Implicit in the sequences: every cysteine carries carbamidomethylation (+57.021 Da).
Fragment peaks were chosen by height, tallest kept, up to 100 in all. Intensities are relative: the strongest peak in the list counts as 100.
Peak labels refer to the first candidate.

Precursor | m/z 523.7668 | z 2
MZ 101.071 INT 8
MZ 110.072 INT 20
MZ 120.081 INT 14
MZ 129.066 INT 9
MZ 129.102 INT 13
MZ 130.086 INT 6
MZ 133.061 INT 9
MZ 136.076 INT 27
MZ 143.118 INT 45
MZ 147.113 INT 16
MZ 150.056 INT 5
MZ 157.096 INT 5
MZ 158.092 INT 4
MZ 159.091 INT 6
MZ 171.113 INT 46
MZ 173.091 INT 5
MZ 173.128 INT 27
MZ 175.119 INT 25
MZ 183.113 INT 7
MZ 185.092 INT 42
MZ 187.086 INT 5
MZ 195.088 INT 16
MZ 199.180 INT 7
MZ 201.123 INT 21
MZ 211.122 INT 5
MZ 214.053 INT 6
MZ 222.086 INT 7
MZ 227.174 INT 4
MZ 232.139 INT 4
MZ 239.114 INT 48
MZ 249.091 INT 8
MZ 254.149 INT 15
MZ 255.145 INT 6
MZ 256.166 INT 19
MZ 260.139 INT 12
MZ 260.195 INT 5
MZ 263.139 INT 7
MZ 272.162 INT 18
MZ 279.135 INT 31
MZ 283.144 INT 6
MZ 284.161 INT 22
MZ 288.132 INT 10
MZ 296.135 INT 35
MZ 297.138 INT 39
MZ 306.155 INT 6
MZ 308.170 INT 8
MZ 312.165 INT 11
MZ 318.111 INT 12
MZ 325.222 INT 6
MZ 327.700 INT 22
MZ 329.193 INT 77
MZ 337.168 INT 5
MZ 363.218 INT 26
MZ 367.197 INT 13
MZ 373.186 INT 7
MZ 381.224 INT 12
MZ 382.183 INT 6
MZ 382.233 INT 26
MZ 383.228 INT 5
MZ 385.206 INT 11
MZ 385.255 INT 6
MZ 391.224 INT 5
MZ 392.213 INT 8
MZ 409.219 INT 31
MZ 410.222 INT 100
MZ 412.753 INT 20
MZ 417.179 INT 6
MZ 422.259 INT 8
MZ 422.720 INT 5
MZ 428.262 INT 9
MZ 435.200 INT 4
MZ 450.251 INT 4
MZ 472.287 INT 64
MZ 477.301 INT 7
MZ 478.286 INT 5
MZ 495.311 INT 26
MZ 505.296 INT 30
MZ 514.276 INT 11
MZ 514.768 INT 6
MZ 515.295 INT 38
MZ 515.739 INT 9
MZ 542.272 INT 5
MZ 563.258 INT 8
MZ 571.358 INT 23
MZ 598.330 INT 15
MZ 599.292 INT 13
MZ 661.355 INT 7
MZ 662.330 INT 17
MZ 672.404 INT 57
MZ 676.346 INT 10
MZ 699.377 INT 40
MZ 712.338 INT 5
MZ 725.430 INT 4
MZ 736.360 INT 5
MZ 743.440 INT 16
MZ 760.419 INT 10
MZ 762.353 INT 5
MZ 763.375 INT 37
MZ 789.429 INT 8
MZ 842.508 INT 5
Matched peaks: 175.119 -> y1 +R | 232.139 -> y2 +G | 329.193 -> y3 +P | 428.262 -> y4 +V | 515.295 -> y5 +S | 662.330 -> y6 +M[+15.9949] | 763.375 -> y7 +T | 185.092 -> b2 +[+42.0106]-AA | 284.161 -> b3 +V | 385.206 -> b4 +T | 158.092 -> y1-NH3 | 312.165 -> y3-NH3 | 598.330 -> y6-CH4SO | 699.377 -> y7-CH4SO | 373.186 -> y7-H2O++ | 422.720 -> y8-H2O++ | 367.197 -> b4-H2O | 157.096 -> a2 | 256.166 -> a3 | 514.768 -> precursor-H2O++ | 254.149 -> internal-VPG | 272.162 -> internal-AVT
Rank 1: [+42.0106]-AAVTM[+15.9949]SVPGR
Certainty: very high, 99%
Other possibilities: none
Molecular formula: C43H75N13O15S | Mass error: -3.4 ppm | Share of listed intensity explained: 27% | Cleavages seen: 8 of 9 | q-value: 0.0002 | Measured neutral mass: 1045.519 Da | Order taken from the database: A1-A2

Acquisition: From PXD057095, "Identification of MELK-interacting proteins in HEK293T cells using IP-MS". Organism(s): Homo sapiens. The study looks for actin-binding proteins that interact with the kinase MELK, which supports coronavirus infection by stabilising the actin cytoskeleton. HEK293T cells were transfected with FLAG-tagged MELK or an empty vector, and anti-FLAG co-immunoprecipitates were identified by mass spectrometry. Conditions of this sample: strain: HEK293T; material: cell lysate; extract: anti-FLAG immunoprecipitate, 3×FLAG peptide eluate; time: 48 h after transfection. The protease used was trypsin. Setup: Q Exactive HF, HCD.